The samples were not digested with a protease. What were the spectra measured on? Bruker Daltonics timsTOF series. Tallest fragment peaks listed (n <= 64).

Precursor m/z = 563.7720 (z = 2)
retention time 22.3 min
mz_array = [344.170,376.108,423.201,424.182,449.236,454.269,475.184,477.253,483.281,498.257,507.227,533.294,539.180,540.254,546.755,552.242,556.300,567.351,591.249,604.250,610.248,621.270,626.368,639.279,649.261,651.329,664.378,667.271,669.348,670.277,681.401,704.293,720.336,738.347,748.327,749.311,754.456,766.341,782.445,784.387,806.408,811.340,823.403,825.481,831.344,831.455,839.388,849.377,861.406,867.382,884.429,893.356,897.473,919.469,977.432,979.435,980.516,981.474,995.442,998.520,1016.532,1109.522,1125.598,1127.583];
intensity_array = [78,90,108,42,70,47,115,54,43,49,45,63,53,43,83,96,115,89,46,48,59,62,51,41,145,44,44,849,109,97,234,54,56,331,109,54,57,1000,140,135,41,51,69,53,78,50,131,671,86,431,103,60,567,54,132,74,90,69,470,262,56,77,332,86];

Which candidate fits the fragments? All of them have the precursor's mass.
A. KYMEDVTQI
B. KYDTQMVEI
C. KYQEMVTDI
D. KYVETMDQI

A, that is, KYMEDVTQI.

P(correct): 0.99
What each peak is: 423.201 (b_3) | 552.242 (b_4) | 667.271 (b_5) | 766.341 (b_6) | 867.382 (b_7) | 995.442 (b_8) | 649.261 (b_5-H2O) | 748.327 (b_6-H2O) | 749.311 (b_6-NH3) | 849.377 (b_7-H2O) | 977.432 (b_8-H2O) | 639.279 (a_5) | 738.347 (a_6) | 839.388 (a_7) | 376.108 (int(MED)) | 475.184 (int(MEDV)) | 539.180 (int(YMED))